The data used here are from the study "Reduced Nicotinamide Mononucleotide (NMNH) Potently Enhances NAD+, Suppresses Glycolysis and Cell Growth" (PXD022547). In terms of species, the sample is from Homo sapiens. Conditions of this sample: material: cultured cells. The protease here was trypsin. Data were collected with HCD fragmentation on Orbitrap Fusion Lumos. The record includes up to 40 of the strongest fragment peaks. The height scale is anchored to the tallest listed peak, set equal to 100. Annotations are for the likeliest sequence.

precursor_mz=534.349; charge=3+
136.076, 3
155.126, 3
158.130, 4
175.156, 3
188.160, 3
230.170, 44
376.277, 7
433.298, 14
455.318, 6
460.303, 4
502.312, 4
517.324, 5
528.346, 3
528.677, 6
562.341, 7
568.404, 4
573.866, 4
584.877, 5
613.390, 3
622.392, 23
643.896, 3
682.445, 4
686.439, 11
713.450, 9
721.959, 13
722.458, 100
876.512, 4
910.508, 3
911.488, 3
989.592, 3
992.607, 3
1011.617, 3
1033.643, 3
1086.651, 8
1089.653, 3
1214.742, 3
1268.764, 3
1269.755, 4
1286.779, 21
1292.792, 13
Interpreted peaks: 376.277 [y1]; 433.298 [y2]; 562.341 [y3]; 460.303 [y4++]; 1033.643 [y5]; 517.324 [y5++]; 573.866 [y6++]; 622.392 [y7++]; 455.318 [b2]; 568.404 [b3]; 682.445 [b4]; 584.877 [b6++]; 613.390 [b7++]; 528.346 [prec-H2O+++]; 528.677 [prec-NH3+++]; 230.170 [intact tag]
Possible peptides:
- K(tmt)PLNK(tmt)EGK(tmt) (confidence 0.95)
Modified residues: a TMT 6/10/11-plex tag on K1, a TMT 6/10/11-plex tag on K5 and a TMT 6/10/11-plex tag on K8 | Elemental formula: C64[13C]12H132N15[15N]3O18 | Calculated mass: 1600.0281 Da | Explained intensity: 38% | Bonds covered: 7 of 7 | Source protein: Small ribosomal subunit protein eS6 (RPS6, P62753) | Species: Homo sapiens | Measured neutral mass: 1600.025 Da | Order not fixed by the main ion series: none